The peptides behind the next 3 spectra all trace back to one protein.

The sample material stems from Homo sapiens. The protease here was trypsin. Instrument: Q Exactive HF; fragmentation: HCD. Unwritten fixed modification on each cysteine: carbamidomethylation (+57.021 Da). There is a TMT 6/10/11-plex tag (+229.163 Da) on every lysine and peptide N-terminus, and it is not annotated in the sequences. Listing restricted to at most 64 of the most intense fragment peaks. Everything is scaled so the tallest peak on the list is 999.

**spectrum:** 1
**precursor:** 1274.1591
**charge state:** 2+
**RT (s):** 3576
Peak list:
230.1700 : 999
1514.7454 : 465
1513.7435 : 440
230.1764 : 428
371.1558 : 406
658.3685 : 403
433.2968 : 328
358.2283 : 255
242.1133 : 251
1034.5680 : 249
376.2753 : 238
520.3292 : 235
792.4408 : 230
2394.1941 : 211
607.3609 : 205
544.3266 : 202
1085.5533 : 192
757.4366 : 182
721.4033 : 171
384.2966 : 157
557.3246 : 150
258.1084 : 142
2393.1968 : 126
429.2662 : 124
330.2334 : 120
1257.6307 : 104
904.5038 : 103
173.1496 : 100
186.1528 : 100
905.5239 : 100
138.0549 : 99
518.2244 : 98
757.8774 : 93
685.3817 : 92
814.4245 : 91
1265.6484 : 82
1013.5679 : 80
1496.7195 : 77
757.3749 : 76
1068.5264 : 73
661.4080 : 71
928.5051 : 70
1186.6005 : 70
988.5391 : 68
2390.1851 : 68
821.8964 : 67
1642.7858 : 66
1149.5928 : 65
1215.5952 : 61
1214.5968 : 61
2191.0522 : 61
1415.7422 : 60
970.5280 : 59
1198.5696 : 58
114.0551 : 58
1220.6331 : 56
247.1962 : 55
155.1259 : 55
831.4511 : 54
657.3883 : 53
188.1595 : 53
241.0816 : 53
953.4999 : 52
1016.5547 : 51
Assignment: QAQQERDELADEIANSSGK (very high, 99%)
Ions assigned: cleaved tag = 230.1700; int. QE = 258.1084; a1 = 330.2334; b1 = 358.2283; y1 = 376.2753; b2 = 429.2662; y2 = 433.2968; y3 = 520.3292; b3 = 557.3246; y4 = 607.3609; a4 = 657.3883; b4 = 685.3817; y5 = 721.4033; b11++ = 757.3749; b11++ isotope = 757.8774; y6 = 792.4408; b5 = 814.4245; b12++ = 821.8964; y7 = 905.5239; b6-NH3 = 953.4999; b6 = 970.5280; y8-H2O = 1016.5547; y8 = 1034.5680; b7-NH3 = 1068.5264; b7 = 1085.5533; y9 = 1149.5928; a8 = 1186.6005; b8 = 1214.5968; b8 isotope = 1215.5952; y10 = 1220.6331; prec-NH3++ = 1265.6484; b11-NH3 = 1496.7195; b11 = 1513.7435; b11 isotope = 1514.7454; b12 = 1642.7858

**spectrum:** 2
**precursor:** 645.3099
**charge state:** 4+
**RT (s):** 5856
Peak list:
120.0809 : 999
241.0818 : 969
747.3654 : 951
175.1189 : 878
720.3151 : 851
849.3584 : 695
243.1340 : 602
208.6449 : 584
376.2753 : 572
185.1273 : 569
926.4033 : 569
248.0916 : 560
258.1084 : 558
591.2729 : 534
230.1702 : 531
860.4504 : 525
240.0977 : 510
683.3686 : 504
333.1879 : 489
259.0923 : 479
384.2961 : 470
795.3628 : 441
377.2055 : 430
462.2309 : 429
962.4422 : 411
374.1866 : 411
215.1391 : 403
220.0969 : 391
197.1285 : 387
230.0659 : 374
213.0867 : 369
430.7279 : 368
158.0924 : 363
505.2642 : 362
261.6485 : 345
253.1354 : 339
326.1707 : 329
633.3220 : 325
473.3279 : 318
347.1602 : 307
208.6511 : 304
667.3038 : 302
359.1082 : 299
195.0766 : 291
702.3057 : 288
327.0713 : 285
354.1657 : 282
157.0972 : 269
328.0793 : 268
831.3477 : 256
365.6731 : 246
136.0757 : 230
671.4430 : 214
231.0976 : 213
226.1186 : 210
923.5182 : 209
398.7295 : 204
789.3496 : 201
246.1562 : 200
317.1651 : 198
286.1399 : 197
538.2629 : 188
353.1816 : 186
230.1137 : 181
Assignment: M[+15.9949]QQNIQELEEQLEEEESAR (very high, 99%)
Ions assigned: y1-NH3 = 158.0924; y1 = 175.1189; cleaved tag = 230.1702; y2 = 246.1562; y3 = 333.1879; b1 = 377.2055; y4 = 462.2309; b2 = 505.2642; y5 = 591.2729; b3 = 633.3220; b4-CH4SO = 683.3686; y6-H2O = 702.3057; y6 = 720.3151; b4 = 747.3654; y7-H2O = 831.3477; y7 = 849.3584; b5 = 860.4504; y8 = 962.4422

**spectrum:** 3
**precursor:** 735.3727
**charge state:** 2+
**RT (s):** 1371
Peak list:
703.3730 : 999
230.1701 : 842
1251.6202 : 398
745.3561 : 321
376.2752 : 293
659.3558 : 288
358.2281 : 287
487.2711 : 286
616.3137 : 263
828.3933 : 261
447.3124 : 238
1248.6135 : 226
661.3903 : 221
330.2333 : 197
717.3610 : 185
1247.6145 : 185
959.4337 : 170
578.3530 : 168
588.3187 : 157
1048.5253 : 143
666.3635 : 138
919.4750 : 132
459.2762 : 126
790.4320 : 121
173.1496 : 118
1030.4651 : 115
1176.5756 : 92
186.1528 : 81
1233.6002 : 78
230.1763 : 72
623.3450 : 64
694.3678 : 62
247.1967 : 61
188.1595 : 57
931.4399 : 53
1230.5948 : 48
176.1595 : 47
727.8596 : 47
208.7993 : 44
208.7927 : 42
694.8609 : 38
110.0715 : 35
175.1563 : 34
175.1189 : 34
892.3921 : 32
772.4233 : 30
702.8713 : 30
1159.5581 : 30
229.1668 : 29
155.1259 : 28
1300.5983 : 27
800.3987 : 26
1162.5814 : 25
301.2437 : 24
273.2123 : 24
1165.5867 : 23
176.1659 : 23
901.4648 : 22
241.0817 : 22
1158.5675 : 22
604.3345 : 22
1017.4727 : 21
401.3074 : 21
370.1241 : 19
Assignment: QEEEM[+15.9949]MAK (very high, 99%)
Ions assigned: cleaved tag = 230.1701; a1 = 330.2333; b1 = 358.2281; y1 = 376.2752; y2 = 447.3124; a2 = 459.2762; b2 = 487.2711; y3 = 578.3530; a3 = 588.3187; b3 = 616.3137; y4-CH4SO = 661.3903; prec-CH4SO++ = 703.3730; a4 = 717.3610; b4 = 745.3561; y5-CH4SO = 790.4320; b5-CH4SO = 828.3933; b5 = 892.3921; y6-CH4SO = 919.4750; b6-CH4SO = 959.4337; b7-CH4SO = 1030.4651

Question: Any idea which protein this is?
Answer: Myosin-9 (MYH9, P35579).